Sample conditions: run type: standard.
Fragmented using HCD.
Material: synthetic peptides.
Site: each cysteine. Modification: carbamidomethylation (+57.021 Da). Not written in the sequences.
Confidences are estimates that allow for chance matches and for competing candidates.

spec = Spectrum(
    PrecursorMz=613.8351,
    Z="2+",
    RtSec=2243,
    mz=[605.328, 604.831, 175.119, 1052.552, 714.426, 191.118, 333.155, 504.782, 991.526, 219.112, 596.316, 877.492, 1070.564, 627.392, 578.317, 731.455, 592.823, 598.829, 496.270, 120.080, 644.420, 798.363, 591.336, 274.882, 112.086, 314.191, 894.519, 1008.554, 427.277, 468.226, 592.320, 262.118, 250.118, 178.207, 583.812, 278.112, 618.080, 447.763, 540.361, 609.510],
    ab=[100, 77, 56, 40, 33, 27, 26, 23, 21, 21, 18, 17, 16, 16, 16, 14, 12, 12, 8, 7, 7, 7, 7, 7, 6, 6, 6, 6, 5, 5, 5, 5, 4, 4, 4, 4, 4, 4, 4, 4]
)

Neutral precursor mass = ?
Mass (neutral) 1225.656 Da, computed as (m/z − 1.00728) × 2.

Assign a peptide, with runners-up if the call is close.
AFNYSSLLRR (firm)

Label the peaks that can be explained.
imm R-NH3 = 112.086 | imm F = 120.080 | y1 = 175.119 | a2 = 191.118 | b2 = 219.112 | int(NY-CO) = 250.118 | int(FN) = 262.118 | int(NY) = 278.112 | y2-NH3 = 314.191 | b3 = 333.155 | y3-NH3 = 427.277 | y7++ = 447.763 | y8-NH3++ = 496.270 | y8++ = 504.782 | y4-NH3 = 540.361 | y9++ = 578.317 | precursor-H2O++ = 604.831 | precursor-NH3++ = 605.328 | y5-NH3 = 627.392 | y5 = 644.420 | y6-NH3 = 714.426 | y6 = 731.455 | y7-NH3 = 877.492 | y7 = 894.519 | y8-NH3 = 991.526 | y8 = 1008.554 | b9 = 1052.552

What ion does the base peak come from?
Ion precursor-NH3++ is the peak at m/z 605.328: the whole peptide after loss of ammonia.

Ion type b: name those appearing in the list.
b2, b3 and b9.

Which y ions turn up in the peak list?
y1, y5, y6, y7, y8 and y9.

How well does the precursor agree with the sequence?
Theoretical m/z = 613.8357, thus error = -0.9 ppm.